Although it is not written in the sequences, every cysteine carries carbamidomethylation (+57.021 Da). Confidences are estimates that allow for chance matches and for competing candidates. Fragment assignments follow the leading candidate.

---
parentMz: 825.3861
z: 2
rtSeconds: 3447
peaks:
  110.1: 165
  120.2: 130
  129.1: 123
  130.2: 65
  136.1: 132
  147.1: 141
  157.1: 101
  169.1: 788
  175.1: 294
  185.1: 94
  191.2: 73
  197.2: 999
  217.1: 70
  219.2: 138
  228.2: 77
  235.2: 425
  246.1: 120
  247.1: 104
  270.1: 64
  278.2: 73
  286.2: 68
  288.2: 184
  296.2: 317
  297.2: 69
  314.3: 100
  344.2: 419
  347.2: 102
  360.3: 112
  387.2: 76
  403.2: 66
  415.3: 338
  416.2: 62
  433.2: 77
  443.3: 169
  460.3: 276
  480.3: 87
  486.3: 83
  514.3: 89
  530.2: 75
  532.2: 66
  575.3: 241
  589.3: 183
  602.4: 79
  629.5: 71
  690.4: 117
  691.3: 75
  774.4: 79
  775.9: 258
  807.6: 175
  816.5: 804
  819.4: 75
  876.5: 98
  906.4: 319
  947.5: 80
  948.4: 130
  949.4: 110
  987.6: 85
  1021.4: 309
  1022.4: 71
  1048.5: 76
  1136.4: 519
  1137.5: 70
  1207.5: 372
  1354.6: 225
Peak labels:
175.1 y1
246.1 y2
347.2 y3
460.3 y4
575.3 y5
690.4 y6
819.4 y7
906.4 y8
1021.4 y9
1136.4 y10
1207.5 y11
1354.6 y12
775.9 y14²⁺
197.2 b2
296.2 b3
443.3 b4
514.3 b5
629.5 b6
157.1 y1-H2O
228.2 y2-H2O
278.2 b3-H2O
169.1 a2
415.3 a4
486.3 a5
816.5 precursor-H2O²⁺
120.2 F immonium
1022.4 y9 iso1
1137.5 y10 iso1
Interpretation: VPVFADDSEDDITAR [99%]
Monoisotopic mass: 1648.7580 Da
Error: -0.2 ppm
Intensity explained: 64%
Measured neutral mass: 1648.758 Da

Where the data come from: In terms of species, the sample is from Salmonella phage SPN3US. The sample: material: cells; medium: M9CA medium with glucose. The protease used was trypsin. Tandem mass spectra were obtained on Orbitrap Fusion Lumos. MS2 resolution: low (0.5 m/z tolerance).